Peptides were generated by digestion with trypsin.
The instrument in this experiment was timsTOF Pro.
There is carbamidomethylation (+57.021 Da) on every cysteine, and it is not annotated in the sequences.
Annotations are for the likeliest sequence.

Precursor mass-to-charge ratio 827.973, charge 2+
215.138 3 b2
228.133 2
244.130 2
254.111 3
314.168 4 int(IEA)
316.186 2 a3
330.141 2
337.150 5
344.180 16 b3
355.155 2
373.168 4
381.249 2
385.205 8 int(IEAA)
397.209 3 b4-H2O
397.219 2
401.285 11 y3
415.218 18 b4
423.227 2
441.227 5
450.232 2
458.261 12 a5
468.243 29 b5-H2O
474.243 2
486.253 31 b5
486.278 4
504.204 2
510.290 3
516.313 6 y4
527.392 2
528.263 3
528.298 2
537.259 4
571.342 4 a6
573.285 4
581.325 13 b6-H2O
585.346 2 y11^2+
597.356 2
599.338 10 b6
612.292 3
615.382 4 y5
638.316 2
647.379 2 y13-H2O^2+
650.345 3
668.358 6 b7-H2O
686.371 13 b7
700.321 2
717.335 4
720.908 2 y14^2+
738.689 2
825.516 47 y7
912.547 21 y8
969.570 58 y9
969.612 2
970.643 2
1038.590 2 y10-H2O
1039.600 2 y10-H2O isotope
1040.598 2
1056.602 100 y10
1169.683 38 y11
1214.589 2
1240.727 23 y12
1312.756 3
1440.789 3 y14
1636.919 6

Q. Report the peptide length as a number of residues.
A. Its length is 16 residues.

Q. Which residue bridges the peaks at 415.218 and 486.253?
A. A residue mass of 71.037, that of alanine (A), matches the observed gap of 71.035.

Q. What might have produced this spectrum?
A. TIEAAISGSPLVDLLR (prob. 99%)

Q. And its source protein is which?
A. LOW QUALITY PROTEIN: complement C3 (LOC106586139, A0A1S3PMF1, Salmo salar), residues 976 to 991; the same sequence is also encoded elsewhere (other genes: 1).

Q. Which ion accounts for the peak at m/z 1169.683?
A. The ion observed at m/z 1169.683 is y11. It represents the last 11 residues (ISGSPLVDLLR), charge 1+.

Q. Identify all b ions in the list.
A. b2, b3, b4, b5, b6 and b7.

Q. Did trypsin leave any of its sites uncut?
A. The peptide contains none.